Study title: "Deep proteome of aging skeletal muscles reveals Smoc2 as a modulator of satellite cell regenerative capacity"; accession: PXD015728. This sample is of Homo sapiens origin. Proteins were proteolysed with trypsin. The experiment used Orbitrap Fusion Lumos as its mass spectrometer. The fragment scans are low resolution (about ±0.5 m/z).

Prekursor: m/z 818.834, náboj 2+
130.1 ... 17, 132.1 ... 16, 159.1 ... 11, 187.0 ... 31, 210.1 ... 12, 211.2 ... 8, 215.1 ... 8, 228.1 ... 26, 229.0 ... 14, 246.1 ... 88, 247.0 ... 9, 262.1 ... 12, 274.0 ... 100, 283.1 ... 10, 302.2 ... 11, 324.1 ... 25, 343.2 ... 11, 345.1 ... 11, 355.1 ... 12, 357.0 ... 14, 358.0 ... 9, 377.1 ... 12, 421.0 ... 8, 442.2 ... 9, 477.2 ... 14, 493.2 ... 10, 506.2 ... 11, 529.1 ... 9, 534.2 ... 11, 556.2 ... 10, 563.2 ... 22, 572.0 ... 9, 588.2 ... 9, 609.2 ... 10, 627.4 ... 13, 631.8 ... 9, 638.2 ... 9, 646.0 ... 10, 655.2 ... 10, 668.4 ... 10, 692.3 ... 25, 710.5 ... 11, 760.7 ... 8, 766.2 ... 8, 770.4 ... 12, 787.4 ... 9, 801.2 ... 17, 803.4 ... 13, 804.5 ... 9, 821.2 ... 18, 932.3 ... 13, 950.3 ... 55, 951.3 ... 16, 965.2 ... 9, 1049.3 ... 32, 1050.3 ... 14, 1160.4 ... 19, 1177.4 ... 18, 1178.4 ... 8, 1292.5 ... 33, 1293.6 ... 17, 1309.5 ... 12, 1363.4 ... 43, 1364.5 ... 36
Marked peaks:
159.1	W immonium
246.1	a2
262.1	y2
274.0	b2
345.1	b3
377.1	y3
442.2	b4-H2O
506.2	y4
563.2	y5
588.2	b5
692.3	y6
821.2	y7
950.3	y8
951.3	y8 isotope
1049.3	y9
1050.3	y9 isotope
1160.4	y10-NH3
1177.4	y10
1178.4	y10 isotope
1292.5	y11
1293.6	y11 isotope
1363.4	y12
1364.5	y12 isotope
Putative peptide: SWADQVEEEGEDDK (99%)
Modifications: none; Chemical formula: C67H97N17O31; Calculated monoisotopic mass: 1635.6536 Da; Explained intensity: 56%; Bond coverage: 11 of 13; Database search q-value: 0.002; Source protein: Eukaryotic translation initiation factor 3 subunit G (EIF3G, O75821); Termini: one end was not made by the enzyme